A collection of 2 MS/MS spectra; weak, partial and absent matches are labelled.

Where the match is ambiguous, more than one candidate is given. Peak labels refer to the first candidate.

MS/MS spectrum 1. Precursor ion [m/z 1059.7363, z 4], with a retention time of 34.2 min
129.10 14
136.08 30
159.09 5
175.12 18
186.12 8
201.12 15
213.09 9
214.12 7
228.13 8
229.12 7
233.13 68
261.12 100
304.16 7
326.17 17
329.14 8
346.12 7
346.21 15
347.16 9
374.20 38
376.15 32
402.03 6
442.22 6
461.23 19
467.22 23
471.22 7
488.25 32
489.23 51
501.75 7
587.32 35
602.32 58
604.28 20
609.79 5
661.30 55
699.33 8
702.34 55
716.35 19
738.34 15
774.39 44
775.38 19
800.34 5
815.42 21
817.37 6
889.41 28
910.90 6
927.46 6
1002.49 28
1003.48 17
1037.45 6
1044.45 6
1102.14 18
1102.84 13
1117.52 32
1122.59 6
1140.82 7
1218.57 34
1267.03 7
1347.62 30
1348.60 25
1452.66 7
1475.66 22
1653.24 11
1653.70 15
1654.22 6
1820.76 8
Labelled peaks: no assignments
Interpretation: no confident match

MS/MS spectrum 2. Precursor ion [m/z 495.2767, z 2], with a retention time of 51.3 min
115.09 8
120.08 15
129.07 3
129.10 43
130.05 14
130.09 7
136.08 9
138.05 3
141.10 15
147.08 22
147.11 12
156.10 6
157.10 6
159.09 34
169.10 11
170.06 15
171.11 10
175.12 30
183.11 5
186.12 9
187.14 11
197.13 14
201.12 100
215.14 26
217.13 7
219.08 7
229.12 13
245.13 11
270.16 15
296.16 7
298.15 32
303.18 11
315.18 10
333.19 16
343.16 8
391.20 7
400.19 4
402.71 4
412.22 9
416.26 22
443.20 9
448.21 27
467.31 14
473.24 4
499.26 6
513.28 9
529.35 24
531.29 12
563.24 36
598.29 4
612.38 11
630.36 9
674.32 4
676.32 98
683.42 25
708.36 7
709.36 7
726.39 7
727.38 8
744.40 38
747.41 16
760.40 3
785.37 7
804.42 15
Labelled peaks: 175.12 y1; 215.14 a2; 296.16 b3-18; 303.18 y2; 416.26 y3; 443.20 b4-18; 529.35 y4; 612.38 y5-64; 683.42 y6-64; 747.41 y6
Interpretation: ELAM[+15.9949]ILQR, fairly high, 85%

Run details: The specimen is from Vibrio cholerae O1 biovar El Tor str. N16961. Sample conditions: material: cell lysate immunoprecipitate; genotype: wild type with SPA-tagged vcdP over-expression plasmid; treatment: anti-FLAG pull-down; medium: LB; time: mid-log phase. Proteolysis was carried out with trypsin. Instrument and fragmentation method: Q Exactive Plus, HCD.